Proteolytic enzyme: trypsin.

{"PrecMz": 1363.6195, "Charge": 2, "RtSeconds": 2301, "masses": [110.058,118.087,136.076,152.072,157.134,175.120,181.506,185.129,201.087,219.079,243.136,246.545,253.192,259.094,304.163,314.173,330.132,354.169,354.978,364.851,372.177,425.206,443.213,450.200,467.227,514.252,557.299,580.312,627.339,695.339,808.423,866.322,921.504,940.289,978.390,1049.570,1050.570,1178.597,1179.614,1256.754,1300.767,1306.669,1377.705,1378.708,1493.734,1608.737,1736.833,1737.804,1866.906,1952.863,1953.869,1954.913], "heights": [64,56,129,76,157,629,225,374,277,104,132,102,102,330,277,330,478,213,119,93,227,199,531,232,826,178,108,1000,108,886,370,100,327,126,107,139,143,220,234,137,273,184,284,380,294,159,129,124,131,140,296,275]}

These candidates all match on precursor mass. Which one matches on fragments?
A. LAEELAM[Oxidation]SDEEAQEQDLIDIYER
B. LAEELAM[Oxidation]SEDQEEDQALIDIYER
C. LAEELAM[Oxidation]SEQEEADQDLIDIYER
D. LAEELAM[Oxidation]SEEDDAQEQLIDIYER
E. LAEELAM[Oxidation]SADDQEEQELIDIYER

D - LAEELAM[Oxidation]SEEDDAQEQLIDIYER. b and y ions matched: 12 for A, 13 for B, 13 for C, 16 for D and 13 for E.

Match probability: 99%
Assigned peaks:
m/z 580.312: y4
m/z 695.339: y5
m/z 467.227: y3
m/z 175.120: y1
m/z 443.213: b4
m/z 330.132: int AEE
m/z 1378.708: y11 isotope
m/z 185.129: b2
m/z 808.423: y6
m/z 259.094: int EE
m/z 314.173: b3
m/z 921.504: y7
m/z 1953.869: y16 isotope
m/z 1377.705: y11
m/z 304.163: y2
m/z 201.087: int AE
m/z 450.200: y3-NH3
m/z 372.177: int EEL
m/z 1178.597: y9
m/z 354.169: int EEL-H2O
m/z 425.206: b4-H2O
m/z 1306.669: y10
m/z 157.134: a2
m/z 1050.570: y8 isotope
m/z 1952.863: y16
m/z 1049.570: y8
m/z 243.136: int EL
m/z 136.076: immonium Y
m/z 627.339: b6
m/z 219.079: int AM[Oxidation]